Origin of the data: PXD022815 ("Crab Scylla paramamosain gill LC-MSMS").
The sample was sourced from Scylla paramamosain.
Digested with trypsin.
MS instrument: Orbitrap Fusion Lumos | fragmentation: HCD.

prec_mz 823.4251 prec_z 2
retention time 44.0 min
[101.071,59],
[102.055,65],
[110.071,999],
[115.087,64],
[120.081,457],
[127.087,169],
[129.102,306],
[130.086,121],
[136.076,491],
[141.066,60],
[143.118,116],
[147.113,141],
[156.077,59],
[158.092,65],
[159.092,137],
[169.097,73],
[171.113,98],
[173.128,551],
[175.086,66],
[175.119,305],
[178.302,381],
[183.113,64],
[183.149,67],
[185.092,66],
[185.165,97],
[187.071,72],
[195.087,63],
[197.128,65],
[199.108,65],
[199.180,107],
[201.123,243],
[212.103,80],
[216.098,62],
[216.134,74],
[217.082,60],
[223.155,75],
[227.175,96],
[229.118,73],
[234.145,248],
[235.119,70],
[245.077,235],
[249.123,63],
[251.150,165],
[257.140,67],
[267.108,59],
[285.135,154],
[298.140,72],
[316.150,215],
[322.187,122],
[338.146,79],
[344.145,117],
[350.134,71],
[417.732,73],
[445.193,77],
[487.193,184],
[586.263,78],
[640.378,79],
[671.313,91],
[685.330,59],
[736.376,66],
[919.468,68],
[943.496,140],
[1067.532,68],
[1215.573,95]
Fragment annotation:
- imm E, 102.06
- imm H, 110.07
- imm F, 120.08
- y1-H2O, 129.10
- y1-NH3, 130.09
- y1, 147.11
- a2, 173.13
- b2-H2O, 183.11
- b2, 201.12
- y2-H2O, 216.13
- y2, 234.15
- b3-H2O, 298.14
- b3, 316.15
- int. ALH, 322.19
- int. DEV, 344.15
- int. FSD, 350.13
- b4, 445.19
- int. HFSD, 487.19
Sequence: SIDEVALHFSDVVSK
Est. probability: 0.90
Other candidates: none
PTMs: none; Formula: C73H116N18O25; Mass error: -0.2 ppm; From protein: glutathione transferase (O3P69_018200, A0AAW0TIX1); Taxon: Scylla paramamosain; Precursor neutral mass: 1644.836 Da